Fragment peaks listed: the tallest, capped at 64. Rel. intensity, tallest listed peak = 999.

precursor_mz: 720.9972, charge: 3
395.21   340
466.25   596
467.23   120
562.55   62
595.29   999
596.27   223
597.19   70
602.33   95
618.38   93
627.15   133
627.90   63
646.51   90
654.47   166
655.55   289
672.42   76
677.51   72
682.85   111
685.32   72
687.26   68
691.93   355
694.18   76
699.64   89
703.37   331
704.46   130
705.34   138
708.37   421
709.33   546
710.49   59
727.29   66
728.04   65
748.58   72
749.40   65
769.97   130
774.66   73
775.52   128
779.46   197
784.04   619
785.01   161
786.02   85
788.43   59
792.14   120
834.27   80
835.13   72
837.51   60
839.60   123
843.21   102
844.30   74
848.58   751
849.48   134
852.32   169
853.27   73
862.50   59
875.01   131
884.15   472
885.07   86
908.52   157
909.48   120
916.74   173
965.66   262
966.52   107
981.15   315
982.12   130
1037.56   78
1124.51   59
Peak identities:
395.21  y3
466.25  y4
467.23  y4 M+1
595.29  y5
596.27  y5 M+1
627.15  y11(2+) or b11(2+)
646.51  y12-H2O(2+)
654.47  y17(3+)
655.55  y12(2+)
682.85  b12-H2O(2+)
687.26  b6-H2O
691.93  b12(2+)
705.34  b6
708.37  y6
727.29  b13(2+)
779.46  y7
784.04  b14(2+)
839.60  b15-H2O(2+)
843.21  y15(2+)
848.58  b15(2+)
852.32  b7
853.27  b7 M+1
875.01  b16-H2O(2+)
884.15  b16(2+)
908.52  y8
916.74  y16(2+)
965.66  b17(2+)
981.15  y17(2+)
Proposed peptide: AEEM[Oxidation]DLFGKSEEALEAYGR [99%]
Modifications: oxidation on M4; Chemical formula: C92H141N23O35S; Theoretical neutral mass: 2159.9681 Da; Error: +0.8 ppm; Intensity explained: 67%

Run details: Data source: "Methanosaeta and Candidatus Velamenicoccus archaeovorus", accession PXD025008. Recorded for this sample: run type: fraction series; organism: Methanosaeta and Candidatus Velamenicoccus archaeovorus (enrichment culture); material: cells; medium: methanogenic medium with limonene as carbon source; fraction: gel slice 02. Proteins were proteolysed with trypsin. Recorded with CID fragmentation (instrument: LTQ Orbitrap Velos). The fragment scans are low resolution (about ±0.5 m/z).